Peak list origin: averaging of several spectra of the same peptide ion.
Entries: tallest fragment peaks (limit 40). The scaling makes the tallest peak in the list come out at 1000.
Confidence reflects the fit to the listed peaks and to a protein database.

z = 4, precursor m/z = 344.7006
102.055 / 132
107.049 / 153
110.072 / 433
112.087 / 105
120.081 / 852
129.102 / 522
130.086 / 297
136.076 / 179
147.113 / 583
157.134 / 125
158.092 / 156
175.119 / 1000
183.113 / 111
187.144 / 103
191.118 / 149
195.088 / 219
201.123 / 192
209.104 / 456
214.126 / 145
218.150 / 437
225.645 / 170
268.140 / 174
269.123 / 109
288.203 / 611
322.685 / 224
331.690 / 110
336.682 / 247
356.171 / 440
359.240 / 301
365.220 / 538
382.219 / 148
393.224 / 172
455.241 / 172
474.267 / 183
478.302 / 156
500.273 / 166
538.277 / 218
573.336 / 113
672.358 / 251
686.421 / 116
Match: ERPIGHLVDALR
Est. probability: 99%
Other contenders: none
Modified residues: none
Formula: C60H102N20O17
Matched intensity: 39%
Protein match: 3-phosphoshikimate 1-carboxyvinyltransferase (aroA, P0A6D3)
Organism: Escherichia coli
Peaks accounted for:
102.055,a1
110.072,immonium H
112.087,immonium R-NH3
158.092,y1-NH3
175.119,y1
268.140,b2-H2O
269.123,b2-NH3
288.203,y2
336.682,b6-H2O^2
359.240,y3
393.224,b7-H2O^2
474.267,y4
500.273,b9-H2O^2
573.336,y5
672.358,b6-H2O
686.421,y6

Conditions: Species sampled: Escherichia coli. Peptide fragmentation: HCD.